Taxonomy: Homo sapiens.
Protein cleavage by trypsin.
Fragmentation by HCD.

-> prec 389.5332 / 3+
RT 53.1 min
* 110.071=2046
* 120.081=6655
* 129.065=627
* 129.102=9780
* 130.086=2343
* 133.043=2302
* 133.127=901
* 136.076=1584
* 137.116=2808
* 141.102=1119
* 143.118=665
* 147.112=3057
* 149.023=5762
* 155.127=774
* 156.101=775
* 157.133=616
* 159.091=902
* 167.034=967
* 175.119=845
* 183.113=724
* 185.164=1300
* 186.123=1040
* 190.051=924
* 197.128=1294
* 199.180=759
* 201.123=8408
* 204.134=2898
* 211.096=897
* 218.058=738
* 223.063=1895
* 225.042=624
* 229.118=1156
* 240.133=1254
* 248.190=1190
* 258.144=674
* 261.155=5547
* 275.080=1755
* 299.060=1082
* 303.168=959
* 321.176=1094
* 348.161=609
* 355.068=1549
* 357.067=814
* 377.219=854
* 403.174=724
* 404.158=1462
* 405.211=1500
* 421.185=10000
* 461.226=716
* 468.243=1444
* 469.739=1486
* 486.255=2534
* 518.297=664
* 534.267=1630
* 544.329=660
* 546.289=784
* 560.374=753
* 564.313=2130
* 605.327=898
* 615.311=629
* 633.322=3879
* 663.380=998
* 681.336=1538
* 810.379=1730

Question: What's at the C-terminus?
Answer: Residue: lysine (K).

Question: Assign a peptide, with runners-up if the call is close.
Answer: DIKEFLC[+57.0215]GGK
Posterior probability: 0.99

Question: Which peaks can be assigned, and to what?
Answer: {"120.08": "immonium F", "129.10": "y1-H2O+", "130.09": "y1-NH3+", "133.04": "immonium C(cam)", "147.11": "y1+", "186.12": "y2-H2O+", "201.12": "a2+", "204.13": "y2+", "211.10": "y4++", "218.06": "internal-C[+57.0215]G", "229.12": "b2+", "240.13": "internal-KE-H2O", "258.14": "internal-KE", "261.16": "y3+", "275.08": "internal-C[+57.0215]GG", "403.17": "y4-H2O+", "404.16": "y4-NH3+", "405.21": "internal-KEF", "421.19": "y4+", "461.23": "y8-NH3++", "468.24": "b4-H2O+", "469.74": "y8++", "486.26": "b4+", "518.30": "internal-IKEF", "534.27": "y5+", "605.33": "a5+", "615.31": "b5-H2O+", "633.32": "b5+", "681.34": "y6+", "810.38": "y7+"}